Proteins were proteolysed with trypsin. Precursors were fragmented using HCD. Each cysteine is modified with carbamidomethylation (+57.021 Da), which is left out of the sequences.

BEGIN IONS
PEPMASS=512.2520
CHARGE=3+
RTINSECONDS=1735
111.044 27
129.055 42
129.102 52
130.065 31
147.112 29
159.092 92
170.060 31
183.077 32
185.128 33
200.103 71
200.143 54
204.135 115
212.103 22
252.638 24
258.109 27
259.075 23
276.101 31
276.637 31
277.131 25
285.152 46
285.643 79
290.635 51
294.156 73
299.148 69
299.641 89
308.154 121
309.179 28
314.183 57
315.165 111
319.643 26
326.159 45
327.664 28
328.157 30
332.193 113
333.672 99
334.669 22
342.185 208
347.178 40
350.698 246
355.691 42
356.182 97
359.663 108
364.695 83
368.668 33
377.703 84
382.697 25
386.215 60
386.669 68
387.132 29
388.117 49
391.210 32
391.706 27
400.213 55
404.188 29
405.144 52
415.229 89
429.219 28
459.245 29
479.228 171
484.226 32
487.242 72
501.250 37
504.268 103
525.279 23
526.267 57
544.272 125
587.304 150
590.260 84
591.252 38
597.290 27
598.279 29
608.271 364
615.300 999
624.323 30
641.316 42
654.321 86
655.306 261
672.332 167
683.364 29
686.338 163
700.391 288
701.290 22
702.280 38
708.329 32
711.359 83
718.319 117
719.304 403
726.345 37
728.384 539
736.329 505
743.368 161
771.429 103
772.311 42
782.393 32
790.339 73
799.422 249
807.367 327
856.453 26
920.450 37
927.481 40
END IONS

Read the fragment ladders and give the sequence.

Neutral precursor mass: 1533.734 Da, from m/z 512.2520 at charge 3+.

y ladder (C-terminus first), start = water + proton (19.018):
y1 147.112: +128.094 = K
y2 204.135: +57.023 = G
y3 332.193: +128.058 = Q
y4 479.228: +147.035 = M(+15.99)
y5 608.271: +129.043 = E
y6 736.329: +128.058 = Q
y7 807.367: +71.038 = A
y8 920.450: +113.083 = L/I
From the last y ion to the whole peptide (MH+): 614.29 = an unassigned stretch

b series (read from the N-terminus; start 1.007, a proton):
b ion 400.213: +399.206 = an unassigned stretch
b ion 487.242: +87.029 = S
b ion 615.300: +128.058 = Q
b ion 728.384: +113.084 = L/I
b ion 799.422: +71.038 = A
b ion 927.481: +128.059 = Q

Together the steps give {399.206}SQLAQEM[Oxidation]QGK, with each open stretch written as its mass. L is written for L/I.

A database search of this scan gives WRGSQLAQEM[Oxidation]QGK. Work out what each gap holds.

WRG accounts for the 399.206 gap (calc. 399.202).
Its calculated mass is 1533.736 Da, and the precursor gives 1533.734.

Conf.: very high, 99%
Ion assignments: y1 at 147.112, y2 at 204.135, y3 at 332.193, y4 at 479.228, y5 at 608.271, y6 at 736.329, y6^2+ at 368.668, y7 at 807.367, y7^2+ at 404.188, y8 at 920.450, b3 at 400.213, b4 at 487.242, b5 at 615.300, b5^2+ at 308.154, b6 at 728.384, b6^2+ at 364.695, b7 at 799.422, b8 at 927.481, y1-H2O at 129.102, y3-H2O at 314.183, y3-NH3 at 315.165, y4-CH4SO at 415.229, y5-CH4SO at 544.272, y5-H2O at 590.260, y6-CH4SO at 672.332, y6-H2O at 718.319, y6-NH3 at 719.304, y6-H2O^2+ at 359.663, y7-CH4SO at 743.368, y7-NH3 at 790.339, y8-CH4SO at 856.453, b2-NH3 at 326.159, b5-H2O at 597.290, b5-NH3 at 598.279, b5-H2O^2+ at 299.148, b5-NH3^2+ at 299.641, b6-NH3 at 711.359, b6-H2O^2+ at 355.691, b6-NH3^2+ at 356.182, b7-NH3 at 782.393, b7-H2O^2+ at 391.210, a4 at 459.245, a5 at 587.304, a6 at 700.391, a7 at 771.429, int(LA) at 185.128, int(AQ) at 200.103, int(QE) at 258.109, int(M[Oxidation]Q) at 276.101, int(QEM[Oxidation]-H2O) at 387.132, int(QEM[Oxidation]) at 405.144, int(RGSQ) at 429.219, imm. W at 159.092